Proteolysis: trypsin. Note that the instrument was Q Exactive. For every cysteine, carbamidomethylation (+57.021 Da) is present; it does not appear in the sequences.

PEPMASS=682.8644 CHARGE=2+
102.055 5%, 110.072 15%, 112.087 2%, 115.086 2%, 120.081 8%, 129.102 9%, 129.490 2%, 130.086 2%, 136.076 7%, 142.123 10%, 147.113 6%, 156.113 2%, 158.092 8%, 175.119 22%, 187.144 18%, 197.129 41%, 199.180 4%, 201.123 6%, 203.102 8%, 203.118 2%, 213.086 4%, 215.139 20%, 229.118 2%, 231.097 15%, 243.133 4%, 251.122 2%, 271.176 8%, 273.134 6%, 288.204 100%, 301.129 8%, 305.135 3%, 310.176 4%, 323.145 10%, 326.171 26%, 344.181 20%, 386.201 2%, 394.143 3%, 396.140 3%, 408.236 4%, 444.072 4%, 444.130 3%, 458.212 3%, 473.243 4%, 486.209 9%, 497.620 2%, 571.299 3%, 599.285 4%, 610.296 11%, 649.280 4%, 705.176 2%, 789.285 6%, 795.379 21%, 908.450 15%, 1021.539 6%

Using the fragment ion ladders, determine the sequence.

Neutral mass 1363.714 Da (precursor m/z 682.8644, 2+).

Starting from water plus a proton (19.018), the y series reads from the C-terminus:
y1 147.113: +128.095 = K
y2 310.176: +163.063 = Y
y3 473.243: +163.067 = Y
y4 610.296: +137.053 = H
y6 795.379: +185.083 = maybe A + N, or G + Q; order not shown
y7 908.450: +113.071 = L/I
y8 1021.539: +113.089 = L/I
From the last y ion to the intact peptide (MH+): 343.18 = a stretch that the mass alone does not identify

We read the b series from the N-terminus, starting from a proton (1.007):
b2 215.139: +214.132 = maybe L/I + T; order not shown
b3 344.181: +129.042 = E

These singly charged ions give only part of the sequence: {214.132}ELL{185.083}HYYK. L = Leu or Ile.

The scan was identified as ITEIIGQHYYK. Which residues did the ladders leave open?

- IT: calculated 214.132, observed 214.132
- GQ: calculated 185.080, observed 185.083
The whole peptide comes to 1363.714 Da, against 1363.714 measured.

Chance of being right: 99%
What each peak is: 102.055 immonium E; 110.072 immonium H; 129.102 y1-H2O; 130.086 y1-NH3; 136.076 immonium Y; 147.113 y1; 187.144 a2; 197.129 b2-H2O; 203.102 int(TE-CO); 213.086 int(TE-H2O); 215.139 b2; 231.097 int(TE); 243.133 int(EI); 273.134 int(HY-CO); 301.129 int(HY); 310.176 y2; 323.145 int(GQH); 326.171 b3-H2O; 344.181 b3; 473.243 y3; 486.209 int(GQHY); 610.296 y4; 795.379 y6; 908.450 y7; 1021.539 y8